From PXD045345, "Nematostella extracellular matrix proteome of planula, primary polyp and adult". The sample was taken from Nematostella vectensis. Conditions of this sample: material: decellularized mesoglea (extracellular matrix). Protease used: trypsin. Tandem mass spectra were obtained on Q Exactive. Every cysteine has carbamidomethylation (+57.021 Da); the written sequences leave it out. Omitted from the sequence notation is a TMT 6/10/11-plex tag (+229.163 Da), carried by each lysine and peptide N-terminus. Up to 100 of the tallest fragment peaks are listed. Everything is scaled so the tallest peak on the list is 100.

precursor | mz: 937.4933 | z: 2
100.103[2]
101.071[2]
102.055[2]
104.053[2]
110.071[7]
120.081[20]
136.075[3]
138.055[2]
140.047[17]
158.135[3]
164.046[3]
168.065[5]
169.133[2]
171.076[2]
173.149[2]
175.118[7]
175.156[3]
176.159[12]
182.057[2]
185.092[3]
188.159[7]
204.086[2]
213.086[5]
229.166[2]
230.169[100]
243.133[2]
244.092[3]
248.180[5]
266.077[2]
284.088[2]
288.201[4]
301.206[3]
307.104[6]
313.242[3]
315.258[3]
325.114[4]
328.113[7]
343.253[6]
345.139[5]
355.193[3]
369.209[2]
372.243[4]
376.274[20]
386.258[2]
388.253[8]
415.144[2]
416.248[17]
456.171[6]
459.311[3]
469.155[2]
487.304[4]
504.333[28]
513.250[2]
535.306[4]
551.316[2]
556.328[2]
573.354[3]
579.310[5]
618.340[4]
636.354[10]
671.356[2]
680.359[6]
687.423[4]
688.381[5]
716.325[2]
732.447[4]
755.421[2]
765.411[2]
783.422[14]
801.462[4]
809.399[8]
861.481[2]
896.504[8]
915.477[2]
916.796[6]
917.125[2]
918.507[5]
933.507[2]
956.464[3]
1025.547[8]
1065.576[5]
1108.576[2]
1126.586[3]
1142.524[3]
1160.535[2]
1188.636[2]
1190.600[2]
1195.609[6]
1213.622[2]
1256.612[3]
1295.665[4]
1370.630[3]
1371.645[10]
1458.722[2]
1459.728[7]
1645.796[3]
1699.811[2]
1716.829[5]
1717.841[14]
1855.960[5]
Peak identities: 101.071 [immonium Q]; 102.055 [immonium E]; 120.081 [immonium F]; 136.075 [immonium Y]; 230.169 [intact tag]; 376.274 [y_1]; 388.253 [a_1]; 416.248 [b_1]; 487.304 [y_2-NH3]; 504.333 [y_2]; 551.316 [a_2]; 579.310 [b_2]; 680.359 [b_3]; 732.447 [y_4]; 809.399 [b_4]; 861.481 [y_5]; 918.507 [y_6]; 956.464 [b_5]; 1065.576 [y_7]; 1142.524 [b_7]; 1295.665 [y_9]; 1370.630 [b_9]; 1458.722 [y_10]
Potential peptides: {"WYTEFGELDQK": "99%"}
Modified residues: only the fixed ones | Error: +3.0 ppm | Intensity explained: 45% | Backbone bonds with an ion: 9 of 10 | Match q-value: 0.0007 | Protein match: Uncharacterized protein (NEMVEDRAFT_v1g220884, A7T1E4) | Taxon: Nematostella vectensis | Precursor neutral mass: 1872.972 Da